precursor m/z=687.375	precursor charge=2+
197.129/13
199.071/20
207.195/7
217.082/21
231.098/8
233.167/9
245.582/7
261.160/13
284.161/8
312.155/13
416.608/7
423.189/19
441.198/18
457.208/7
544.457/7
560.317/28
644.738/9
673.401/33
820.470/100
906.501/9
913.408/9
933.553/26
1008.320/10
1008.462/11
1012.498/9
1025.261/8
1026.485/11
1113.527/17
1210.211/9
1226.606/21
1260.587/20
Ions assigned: 197.129 [a2]; 199.071 [int. SE-H2O]; 217.082 [int. SE]; 233.167 [int. IF-CO]; 261.160 [int. IF]; 284.161 [a3]; 312.155 [b3]; 423.189 [b4-H2O]; 441.198 [b4]; 560.317 [y5]; 673.401 [y6]; 820.470 [y7]; 933.553 [y8]
Peptide call: (-17.03)-QLSEIFINAISR
Estimated confidence: 90%
Bond coverage: 5 of 11
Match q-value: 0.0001
Neutral mass: 1372.735 Da
Order not shown by the fragments: Q1-S3, N8-R12

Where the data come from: Species sampled: Saccharomyces cerevisiae. Recorded for this sample: material: affinity pull-down eluate. For digestion, trypsin was used. Spectrometer: Orbitrap Fusion Lumos. Fragment peaks have been charge-reduced to 1+ wherever their charge could be determined.